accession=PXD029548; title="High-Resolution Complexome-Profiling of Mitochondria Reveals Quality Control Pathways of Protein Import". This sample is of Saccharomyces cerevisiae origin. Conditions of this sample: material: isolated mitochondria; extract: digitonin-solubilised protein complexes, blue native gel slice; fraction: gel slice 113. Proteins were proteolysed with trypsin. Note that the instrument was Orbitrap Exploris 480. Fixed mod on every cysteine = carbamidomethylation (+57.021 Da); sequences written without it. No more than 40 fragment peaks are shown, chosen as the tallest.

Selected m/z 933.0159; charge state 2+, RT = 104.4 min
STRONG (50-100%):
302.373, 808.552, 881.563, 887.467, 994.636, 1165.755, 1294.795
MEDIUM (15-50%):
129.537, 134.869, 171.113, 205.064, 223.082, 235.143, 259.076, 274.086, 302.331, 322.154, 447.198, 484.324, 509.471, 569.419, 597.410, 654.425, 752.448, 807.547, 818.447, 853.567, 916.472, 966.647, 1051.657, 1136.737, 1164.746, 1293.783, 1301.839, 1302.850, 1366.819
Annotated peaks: 484.32 is b4 | 597.41 is b5 | 654.43 is b6 | 881.56 is b9 | 994.64 is b10 | 1051.66 is b11 | 1164.75 is b12 | 1293.78 is b13 | 966.65 is a10
What it could be: {"RLTIIGGGIIGLEM[Oxidation]GSVY": "good"}
Molecular formula: C83H141N21O25S
Mass error: +2.4 ppm